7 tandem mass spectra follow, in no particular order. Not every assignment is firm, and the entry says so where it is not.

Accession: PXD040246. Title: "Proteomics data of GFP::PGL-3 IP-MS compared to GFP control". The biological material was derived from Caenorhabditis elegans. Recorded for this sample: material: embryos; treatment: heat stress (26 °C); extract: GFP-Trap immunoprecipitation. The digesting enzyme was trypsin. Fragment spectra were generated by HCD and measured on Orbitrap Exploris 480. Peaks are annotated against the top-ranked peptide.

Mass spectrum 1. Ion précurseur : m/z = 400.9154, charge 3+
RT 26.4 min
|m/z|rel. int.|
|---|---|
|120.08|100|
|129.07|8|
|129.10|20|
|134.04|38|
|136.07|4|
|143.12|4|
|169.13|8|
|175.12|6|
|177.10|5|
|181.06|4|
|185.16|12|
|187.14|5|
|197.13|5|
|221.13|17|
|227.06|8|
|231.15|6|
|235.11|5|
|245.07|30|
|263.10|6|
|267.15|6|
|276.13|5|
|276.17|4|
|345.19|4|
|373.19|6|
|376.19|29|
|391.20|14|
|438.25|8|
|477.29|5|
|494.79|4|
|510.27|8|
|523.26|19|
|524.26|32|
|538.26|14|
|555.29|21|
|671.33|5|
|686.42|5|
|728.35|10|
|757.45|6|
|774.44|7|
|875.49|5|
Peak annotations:
m/z 774.44: y7
m/z 875.49: y8
m/z 438.25: y8^2+
m/z 494.79: y9^2+
m/z 129.10: y1-18
m/z 185.16: a2
ID: IVLTGAETLRK
Confidence: fairly high
Elemental formula: C53H97N15O16; Bonds covered: 3 of 10

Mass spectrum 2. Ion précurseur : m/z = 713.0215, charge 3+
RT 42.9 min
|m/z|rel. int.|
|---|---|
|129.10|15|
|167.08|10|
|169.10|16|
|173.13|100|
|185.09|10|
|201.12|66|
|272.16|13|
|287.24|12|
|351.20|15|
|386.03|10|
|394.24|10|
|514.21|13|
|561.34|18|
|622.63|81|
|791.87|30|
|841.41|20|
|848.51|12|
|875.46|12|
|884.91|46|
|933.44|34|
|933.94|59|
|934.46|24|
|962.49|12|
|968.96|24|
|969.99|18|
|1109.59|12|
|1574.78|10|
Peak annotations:
m/z 351.20: y3
m/z 561.34: y5
m/z 1109.59: y10
m/z 791.87: y14^2+
m/z 841.41: y15^2+
m/z 884.91: y16^2+
m/z 933.44: y17^2+
m/z 622.63: y17^3+
m/z 968.96: y18^2+
m/z 201.12: b2
m/z 272.16: b3
m/z 129.10: y1-18
m/z 173.13: a2
m/z 167.08: int. PS-18
m/z 169.10: int. AP
m/z 185.09: int. PS
m/z 514.21: int. PSVDD
m/z 933.94: y17^2+ iso1
ID: SIAPSVDDNEFDKGTPIGFK
Confidence: fairly high
Elemental formula: C95H145N23O33; Bonds covered: 8 of 19

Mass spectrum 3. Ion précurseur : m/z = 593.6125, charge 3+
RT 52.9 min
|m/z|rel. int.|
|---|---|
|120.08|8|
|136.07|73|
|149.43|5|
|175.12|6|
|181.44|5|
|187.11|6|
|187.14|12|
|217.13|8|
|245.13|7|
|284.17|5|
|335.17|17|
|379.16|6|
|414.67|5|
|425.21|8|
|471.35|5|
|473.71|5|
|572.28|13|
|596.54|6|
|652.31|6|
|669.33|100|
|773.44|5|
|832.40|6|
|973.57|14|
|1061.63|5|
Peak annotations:
m/z 175.12: y1
m/z 425.21: y3
m/z 572.28: y4
m/z 669.33: y5
m/z 335.17: y5^2+
m/z 832.40: y6
m/z 245.13: y2-17
m/z 652.31: y5-17
m/z 473.71: y7-17^2+
m/z 120.08: imm. F
m/z 136.07: imm. Y
ID: AATEVVMNMYPFYSR
Confidence: fairly high
Elemental formula: C80H119N19O23S2; Bonds covered: 5 of 14

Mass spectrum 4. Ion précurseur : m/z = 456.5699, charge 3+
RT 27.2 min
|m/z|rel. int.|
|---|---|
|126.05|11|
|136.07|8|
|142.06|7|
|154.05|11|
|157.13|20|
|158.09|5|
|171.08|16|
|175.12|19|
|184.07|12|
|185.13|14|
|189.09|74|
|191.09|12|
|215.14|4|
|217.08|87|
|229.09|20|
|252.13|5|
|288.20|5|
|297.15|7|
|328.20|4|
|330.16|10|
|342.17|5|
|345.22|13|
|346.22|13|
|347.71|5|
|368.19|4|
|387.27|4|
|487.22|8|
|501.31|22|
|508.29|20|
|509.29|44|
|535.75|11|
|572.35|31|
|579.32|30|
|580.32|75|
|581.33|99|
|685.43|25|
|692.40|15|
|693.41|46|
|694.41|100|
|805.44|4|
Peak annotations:
m/z 487.22: y8^2+
m/z 535.75: y9^2+
m/z 185.13: b2
m/z 157.13: a2
ID: ALLPHDLQEM[Oxidation]GK
Confidence: medium

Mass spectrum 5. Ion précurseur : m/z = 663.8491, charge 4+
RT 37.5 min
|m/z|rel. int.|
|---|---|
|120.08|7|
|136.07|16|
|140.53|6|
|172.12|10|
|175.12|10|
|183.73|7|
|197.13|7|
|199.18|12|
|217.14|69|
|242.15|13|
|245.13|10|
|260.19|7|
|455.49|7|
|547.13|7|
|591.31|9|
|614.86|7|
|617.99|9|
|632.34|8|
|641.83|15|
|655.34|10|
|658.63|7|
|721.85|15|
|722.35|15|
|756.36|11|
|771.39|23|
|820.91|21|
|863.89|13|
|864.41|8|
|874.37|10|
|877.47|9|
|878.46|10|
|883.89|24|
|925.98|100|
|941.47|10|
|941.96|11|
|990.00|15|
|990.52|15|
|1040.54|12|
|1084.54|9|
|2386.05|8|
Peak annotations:
m/z 175.12: y1
m/z 591.31: y11^2+
m/z 641.83: y12^2+
m/z 721.85: y13^2+
m/z 771.39: y14^2+
m/z 820.91: y15^2+
m/z 877.47: y16^2+
m/z 925.98: y17^2+
m/z 990.00: y18^2+
m/z 1040.54: y19^2+
m/z 245.13: b2
m/z 217.14: a2
m/z 242.15: int. IGA
m/z 722.35: y13^2+ iso1
ID: MIGALSTQPLVVC[Carbamidomethyl]TSGHRPVNSATR
Confidence: fairly high
Elemental formula: C111H190N36O35S2; Bonds covered: 11 of 24

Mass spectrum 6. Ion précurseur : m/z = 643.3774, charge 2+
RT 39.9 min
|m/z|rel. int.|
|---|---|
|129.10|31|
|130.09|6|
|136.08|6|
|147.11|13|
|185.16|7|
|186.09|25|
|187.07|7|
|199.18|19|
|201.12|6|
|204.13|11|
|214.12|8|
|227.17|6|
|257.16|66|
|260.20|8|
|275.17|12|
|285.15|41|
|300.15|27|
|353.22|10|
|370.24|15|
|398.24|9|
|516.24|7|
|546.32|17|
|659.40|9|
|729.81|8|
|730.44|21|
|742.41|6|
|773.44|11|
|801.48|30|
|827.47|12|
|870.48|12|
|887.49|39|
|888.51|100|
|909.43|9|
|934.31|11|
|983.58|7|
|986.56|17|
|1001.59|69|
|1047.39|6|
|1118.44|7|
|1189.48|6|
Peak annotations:
m/z 147.11: y1
m/z 260.20: y2
m/z 730.44: y6
m/z 801.48: y7
m/z 888.51: y8
m/z 1001.59: y9
m/z 186.09: b3
m/z 285.15: b4
m/z 398.24: b5
m/z 129.10: y1-18
m/z 130.09: y1-17
m/z 983.58: y9-18
m/z 257.16: a4
m/z 370.24: a5
m/z 199.18: int. II-28
m/z 201.12: int. LS
m/z 214.12: int. GGV
m/z 227.17: int. II
ID: AGGVLSATQQIIK
Confidence: high
Elemental formula: C56H100N16O18; Bonds covered: 7 of 12

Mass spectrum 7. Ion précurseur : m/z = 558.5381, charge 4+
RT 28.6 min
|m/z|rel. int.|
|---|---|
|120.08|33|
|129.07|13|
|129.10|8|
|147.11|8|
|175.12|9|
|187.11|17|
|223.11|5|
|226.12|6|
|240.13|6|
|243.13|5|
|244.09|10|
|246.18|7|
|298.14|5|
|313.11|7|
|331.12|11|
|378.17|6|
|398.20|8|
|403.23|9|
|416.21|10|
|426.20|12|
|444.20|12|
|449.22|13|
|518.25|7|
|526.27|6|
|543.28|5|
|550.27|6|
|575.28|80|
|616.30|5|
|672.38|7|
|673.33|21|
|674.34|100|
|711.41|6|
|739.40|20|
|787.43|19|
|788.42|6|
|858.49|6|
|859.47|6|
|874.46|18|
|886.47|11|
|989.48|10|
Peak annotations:
m/z 147.11: y1
m/z 246.18: y2
m/z 673.33: y12^2+
m/z 449.22: y12^3+
m/z 739.40: b7
m/z 886.47: b8
m/z 129.10: y1-18
m/z 187.11: a2
m/z 711.41: a7
m/z 120.08: imm. F
ID: DVLRPSAFPQETDGSKQEVK
Confidence: low